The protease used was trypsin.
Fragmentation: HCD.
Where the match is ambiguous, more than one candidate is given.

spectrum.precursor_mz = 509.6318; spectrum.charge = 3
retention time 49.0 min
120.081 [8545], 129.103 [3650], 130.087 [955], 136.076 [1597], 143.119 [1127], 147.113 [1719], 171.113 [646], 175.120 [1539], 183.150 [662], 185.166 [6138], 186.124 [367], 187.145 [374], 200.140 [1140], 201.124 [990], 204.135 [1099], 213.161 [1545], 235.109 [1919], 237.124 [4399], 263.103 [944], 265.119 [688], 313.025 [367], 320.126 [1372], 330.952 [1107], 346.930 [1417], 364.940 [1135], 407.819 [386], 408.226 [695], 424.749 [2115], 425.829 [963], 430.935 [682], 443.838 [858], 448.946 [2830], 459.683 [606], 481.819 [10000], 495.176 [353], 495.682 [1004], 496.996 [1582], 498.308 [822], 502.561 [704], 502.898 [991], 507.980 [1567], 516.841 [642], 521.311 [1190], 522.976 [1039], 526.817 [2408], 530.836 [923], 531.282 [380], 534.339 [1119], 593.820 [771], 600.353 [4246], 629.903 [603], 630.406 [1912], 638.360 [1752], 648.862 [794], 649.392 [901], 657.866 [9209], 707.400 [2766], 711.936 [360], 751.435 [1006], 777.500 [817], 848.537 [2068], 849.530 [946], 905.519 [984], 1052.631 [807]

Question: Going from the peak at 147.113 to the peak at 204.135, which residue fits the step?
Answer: A gap of 57.022 fits glycine (G), residue mass 57.021.

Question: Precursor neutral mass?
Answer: A neutral mass of 1525.874 Da follows from (m/z − 1.00728) × 3.

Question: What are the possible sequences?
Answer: LVDFGFAKKIGFGK - 0.99

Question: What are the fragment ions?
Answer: y1 at 147.11, y2 at 204.14, y4 at 408.23, y5 at 521.31, y7 at 777.50, y8 at 848.54, y9++ at 498.31, y10 at 1052.63, y10++ at 526.82, y11++ at 600.35, y12++ at 657.87, y13++ at 707.40, b2 at 213.16, y1-H2O at 129.10, y1-NH3 at 130.09, y2-H2O at 186.12, y12-H2O++ at 648.86, a2 at 185.17, IG-CO internal at 143.12, IG internal at 171.11, AK internal at 200.14, DF-CO internal at 235.11, DF internal at 263.10, DFG internal at 320.13, imm. F at 120.08

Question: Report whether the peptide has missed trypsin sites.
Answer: Yes, 2: after K8 and K9.

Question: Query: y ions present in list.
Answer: y1, y2, y4, y5, y7, y8, y9, y10, y11, y12 and y13.